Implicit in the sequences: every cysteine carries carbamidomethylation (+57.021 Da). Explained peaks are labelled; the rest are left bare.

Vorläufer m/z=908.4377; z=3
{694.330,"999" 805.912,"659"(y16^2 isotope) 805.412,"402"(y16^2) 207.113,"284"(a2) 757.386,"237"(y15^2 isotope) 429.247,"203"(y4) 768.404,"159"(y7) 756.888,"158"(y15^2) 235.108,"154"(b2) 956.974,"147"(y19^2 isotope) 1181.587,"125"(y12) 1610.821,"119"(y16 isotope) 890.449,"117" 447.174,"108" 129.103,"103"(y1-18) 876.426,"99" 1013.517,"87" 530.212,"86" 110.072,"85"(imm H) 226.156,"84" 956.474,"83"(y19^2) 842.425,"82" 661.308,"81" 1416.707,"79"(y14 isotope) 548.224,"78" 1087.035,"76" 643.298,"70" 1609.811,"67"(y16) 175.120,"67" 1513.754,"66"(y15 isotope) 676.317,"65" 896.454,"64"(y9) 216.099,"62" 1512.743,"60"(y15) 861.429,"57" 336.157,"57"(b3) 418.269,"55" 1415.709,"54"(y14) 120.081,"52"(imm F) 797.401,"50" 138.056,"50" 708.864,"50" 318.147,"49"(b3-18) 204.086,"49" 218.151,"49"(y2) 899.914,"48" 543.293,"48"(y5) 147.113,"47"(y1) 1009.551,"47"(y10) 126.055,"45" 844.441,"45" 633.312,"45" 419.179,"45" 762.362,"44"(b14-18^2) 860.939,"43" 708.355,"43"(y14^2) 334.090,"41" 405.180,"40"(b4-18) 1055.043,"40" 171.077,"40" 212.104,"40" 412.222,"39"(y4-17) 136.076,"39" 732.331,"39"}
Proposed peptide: SFTSQM(ox)LSSQPPPHGDLGAPQNPNAK isolated at M+1
Match confidence: fairly high, 85%
Formula: C116H180N34O40S; Calculated mass: 2721.2817 Da; Protein's organism: Homo sapiens; Order taken from the database: S1-F2, S4-L7, S8-Q10, P13-H14, G15-D16, G18-A19, P20-Q21, P23-N24

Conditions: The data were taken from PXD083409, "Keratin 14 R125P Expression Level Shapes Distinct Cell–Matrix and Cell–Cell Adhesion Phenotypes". Sample species: Homo sapiens. Sample details: material: integrin adhesion complexes from keratinocytes; time: 72 h culture; extract: DTBP-crosslinked integrin adhesion complex isolation, in-gel trypsin digestion. The digest was prepared with trypsin. Analysis was carried out on Q Exactive HF.